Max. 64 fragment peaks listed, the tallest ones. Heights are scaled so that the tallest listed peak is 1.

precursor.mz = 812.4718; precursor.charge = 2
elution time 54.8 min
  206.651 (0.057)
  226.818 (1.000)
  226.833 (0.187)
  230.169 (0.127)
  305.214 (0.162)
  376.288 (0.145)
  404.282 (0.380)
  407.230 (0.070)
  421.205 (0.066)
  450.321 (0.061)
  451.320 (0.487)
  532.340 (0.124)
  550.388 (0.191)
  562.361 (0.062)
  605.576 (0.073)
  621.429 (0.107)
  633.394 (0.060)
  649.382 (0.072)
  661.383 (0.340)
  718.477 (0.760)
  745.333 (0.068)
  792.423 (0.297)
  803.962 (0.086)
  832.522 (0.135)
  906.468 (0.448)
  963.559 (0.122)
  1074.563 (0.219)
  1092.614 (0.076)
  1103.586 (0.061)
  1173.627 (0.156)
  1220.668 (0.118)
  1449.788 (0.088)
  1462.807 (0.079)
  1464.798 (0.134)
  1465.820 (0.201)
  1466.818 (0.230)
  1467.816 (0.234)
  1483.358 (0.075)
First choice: (+304.21)-VQEMNPAVK(+304.21)
Assignment confidence: 0.99
Alternative assignments: n/a
Modified residues: a TMTpro tag on the N-terminus and a TMTpro tag on K9
Formula: C59[13C]14H124N14[15N]4O20S
Precursor mass error: -1.3 ppm
Explained intensity: 60%
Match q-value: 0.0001
Protein match: DUF2232 domain-containing protein (Bd0033, Q6MRP2)
Organism: Bdellovibrio bacteriovorus
Neutral mass: 1622.929 Da
Order taken from the database: none
Peak identities:
tag ion	305.214
a1	376.288
b1	404.282
y1	451.320
b2	532.340
y2	550.388
y3	621.429
a3	633.394
b3	661.383
y4	718.477
b4	792.423
parent-NH3²⁺	803.962
y5	832.522
b5	906.468
y6	963.559
b7	1074.563
y7	1092.614
b8	1173.627
y8	1220.668

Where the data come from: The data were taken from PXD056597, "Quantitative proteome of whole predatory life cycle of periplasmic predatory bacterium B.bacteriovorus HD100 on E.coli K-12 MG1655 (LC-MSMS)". Material from Bdellovibrio bacteriovorus HD100 was analysed. Recorded for this sample: strain: HD100 and K-12 MG1655; material: cell pellet; genotype: wild type; medium: Ca/HEPES buffer. Cleaved with trypsin. For these measurements the instrument was Orbitrap Fusion Lumos.